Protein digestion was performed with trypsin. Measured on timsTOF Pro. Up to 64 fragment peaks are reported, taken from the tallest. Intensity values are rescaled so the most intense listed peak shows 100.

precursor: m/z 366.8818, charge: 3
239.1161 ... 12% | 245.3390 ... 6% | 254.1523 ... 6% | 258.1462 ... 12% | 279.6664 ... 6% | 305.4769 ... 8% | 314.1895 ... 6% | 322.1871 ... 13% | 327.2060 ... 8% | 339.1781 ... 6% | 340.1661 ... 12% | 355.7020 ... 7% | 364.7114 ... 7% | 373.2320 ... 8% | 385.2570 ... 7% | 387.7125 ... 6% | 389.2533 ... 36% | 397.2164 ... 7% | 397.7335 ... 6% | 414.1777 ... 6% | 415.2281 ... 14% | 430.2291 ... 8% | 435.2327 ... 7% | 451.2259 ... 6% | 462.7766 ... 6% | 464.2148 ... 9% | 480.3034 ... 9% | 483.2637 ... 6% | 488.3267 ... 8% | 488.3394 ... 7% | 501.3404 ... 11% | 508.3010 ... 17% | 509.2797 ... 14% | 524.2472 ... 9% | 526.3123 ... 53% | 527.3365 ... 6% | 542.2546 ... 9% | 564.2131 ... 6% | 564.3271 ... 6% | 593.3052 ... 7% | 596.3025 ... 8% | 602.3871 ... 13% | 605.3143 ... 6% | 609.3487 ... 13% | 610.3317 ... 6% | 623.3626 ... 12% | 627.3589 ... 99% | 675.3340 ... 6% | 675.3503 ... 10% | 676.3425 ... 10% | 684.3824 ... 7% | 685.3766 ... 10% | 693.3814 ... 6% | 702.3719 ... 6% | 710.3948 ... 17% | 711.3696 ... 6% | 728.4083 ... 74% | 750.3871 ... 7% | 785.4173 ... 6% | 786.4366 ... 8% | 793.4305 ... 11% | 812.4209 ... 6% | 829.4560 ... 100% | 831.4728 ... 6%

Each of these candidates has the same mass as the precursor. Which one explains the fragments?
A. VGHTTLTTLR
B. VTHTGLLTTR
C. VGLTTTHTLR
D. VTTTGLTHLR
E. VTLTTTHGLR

C fits best. Series b and y, matched ions: 3 for A, 0 for B, 9 for C, 1 for D and 2 for E.

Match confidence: high, 99%
Marked peaks:
ion	m/z
y7+	829.4560
y5+	627.3589
y6+	728.4083
y4+	526.3123
y3+	389.2533
y4-H2O+	508.3010
b7+	710.3948
y7++	415.2281
y4-NH3+	509.2797
y5-H2O+	609.3487
internal-TTH	340.1661
internal-TH	239.1161
b8-H2O+	793.4305
y6++	364.7114
b7++	355.7020
b8-H2O++	397.2164
y5-NH3+	610.3317
y6-NH3+	711.3696
y7-NH3+	812.4209
y8-H2O++	462.7766
y5++	314.1895